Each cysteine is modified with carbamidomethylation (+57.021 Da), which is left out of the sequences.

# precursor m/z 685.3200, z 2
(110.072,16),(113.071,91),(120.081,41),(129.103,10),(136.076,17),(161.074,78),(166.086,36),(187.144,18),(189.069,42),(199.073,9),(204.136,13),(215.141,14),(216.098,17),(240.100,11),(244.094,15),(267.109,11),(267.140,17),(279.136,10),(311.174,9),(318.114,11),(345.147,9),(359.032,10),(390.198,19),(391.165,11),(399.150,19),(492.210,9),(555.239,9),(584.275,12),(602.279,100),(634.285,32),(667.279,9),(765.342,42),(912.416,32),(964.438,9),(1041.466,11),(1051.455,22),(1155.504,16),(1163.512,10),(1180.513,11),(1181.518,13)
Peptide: ITNEFYPDADGK, probability 99%
Modified residues: none; Theoretical neutral mass: 1368.6198 Da; Error: +4.1 ppm; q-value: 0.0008; Order taken from the database: I1-T2, P7-D8, G11-K12
Assigned peaks: imm F at 120.081; y1-H2O+ at 129.103; imm Y at 136.076; a2+ at 187.144; y2+ at 204.136; b2+ at 215.141; int TN at 216.098; int NE at 244.094; b3-H2O+ at 311.174; y4+ at 390.198; int NEF at 391.165; int TNEF at 492.210; y6-H2O+ at 584.275; y6+ at 602.279; y7+ at 765.342; y8+ at 912.416; y9+ at 1041.466; b9+ at 1051.455; y10+ at 1155.504

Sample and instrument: Sample species: Danio rerio. Sample conditions: material: gut; genotype: wild type. The protease used was trypsin. The instrument in this experiment was Orbitrap Exploris 480; ions were fragmented by HCD.